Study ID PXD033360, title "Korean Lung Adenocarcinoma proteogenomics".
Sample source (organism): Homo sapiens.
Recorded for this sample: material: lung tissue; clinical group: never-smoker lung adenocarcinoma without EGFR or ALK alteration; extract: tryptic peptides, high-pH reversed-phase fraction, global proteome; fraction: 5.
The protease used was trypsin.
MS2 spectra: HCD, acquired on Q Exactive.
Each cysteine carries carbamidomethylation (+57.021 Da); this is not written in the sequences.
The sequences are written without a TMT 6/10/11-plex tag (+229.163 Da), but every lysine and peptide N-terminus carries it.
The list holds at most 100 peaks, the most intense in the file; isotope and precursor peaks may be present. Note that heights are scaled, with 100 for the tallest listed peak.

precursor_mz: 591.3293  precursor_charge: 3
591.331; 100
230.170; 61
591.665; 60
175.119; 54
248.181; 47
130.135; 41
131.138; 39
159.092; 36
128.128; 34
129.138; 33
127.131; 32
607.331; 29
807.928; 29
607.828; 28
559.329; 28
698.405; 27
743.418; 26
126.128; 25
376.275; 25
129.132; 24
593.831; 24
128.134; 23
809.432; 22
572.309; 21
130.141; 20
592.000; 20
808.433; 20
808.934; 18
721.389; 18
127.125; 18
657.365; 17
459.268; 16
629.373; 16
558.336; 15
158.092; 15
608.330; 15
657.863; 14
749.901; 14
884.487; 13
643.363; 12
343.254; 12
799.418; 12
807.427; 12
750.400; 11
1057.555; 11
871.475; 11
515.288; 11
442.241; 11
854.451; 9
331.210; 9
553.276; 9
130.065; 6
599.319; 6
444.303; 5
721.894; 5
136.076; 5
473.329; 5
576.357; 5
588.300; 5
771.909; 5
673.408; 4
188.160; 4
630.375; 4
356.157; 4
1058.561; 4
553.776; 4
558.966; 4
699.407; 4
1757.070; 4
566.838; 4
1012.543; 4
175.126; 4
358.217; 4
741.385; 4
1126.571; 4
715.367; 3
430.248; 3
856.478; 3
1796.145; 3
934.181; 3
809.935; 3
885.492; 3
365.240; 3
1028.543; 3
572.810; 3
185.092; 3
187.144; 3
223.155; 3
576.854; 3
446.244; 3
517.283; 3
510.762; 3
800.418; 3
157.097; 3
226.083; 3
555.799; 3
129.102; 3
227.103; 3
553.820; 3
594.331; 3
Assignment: LTDRWQNAVQGVR
Assignment confidence: 0.99
Lower-ranked matches: none
Mods: only the fixed ones; Chemical formula: C74[13C]4H127N24[15N]O22; Theoretical neutral mass: 1770.9692 Da; Precursor mass error: -1.8 ppm; Explained intensity: 75%; Bond coverage: 12 of 12; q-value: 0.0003; Taxon: Homo sapiens; Neutral mass: 1770.966 Da; Order taken from the database: none
Ion assignments: 126.128 (reporter), 127.125 (reporter), 127.131 (reporter), 128.128 (reporter), 128.134 (reporter), 129.102 (internal GV-CO), 129.132 (reporter), 129.138 (reporter), 130.135 (reporter), 130.141 (reporter), 131.138 (reporter), 157.097 (internal GV), 158.092 (y1-NH3), 159.092 (Imm-W), 175.119 (y1), 230.170 (intact tag), 331.210 (y3), 343.254 (b1), 358.217 (b4²⁺), 442.241 (y4-NH3), 444.303 (b2), 459.268 (y4), 515.288 (b6²⁺), 558.336 (y5), 559.329 (b3), 572.309 (b7²⁺), 572.810 (b7²⁺+i), 591.331 (precursor³⁺), 591.665 (precursor³⁺+i), 592.000 (precursor³⁺+2i), 599.319 (b8-NH3²⁺), 607.331 (y10²⁺), 607.828 (y10²⁺+i), 608.330 (y10²⁺+2i), 629.373 (y6), 630.375 (y6+i), 657.365 (b9²⁺), 657.863 (b9²⁺+i), 698.405 (b4-NH3), 699.407 (b4-NH3+i), 715.367 (y12²⁺), 721.389 (b10²⁺), 721.894 (b10²⁺+i), 741.385 (b11-NH3²⁺), 743.418 (y7), 749.901 (b11²⁺), 750.400 (b11²⁺+i), 854.451 (y8-NH3), 871.475 (y8), 884.487 (b5-NH3), 885.492 (b5-NH3+i), 1012.543 (b6-NH3), 1057.555 (y9), 1058.561 (y9+i)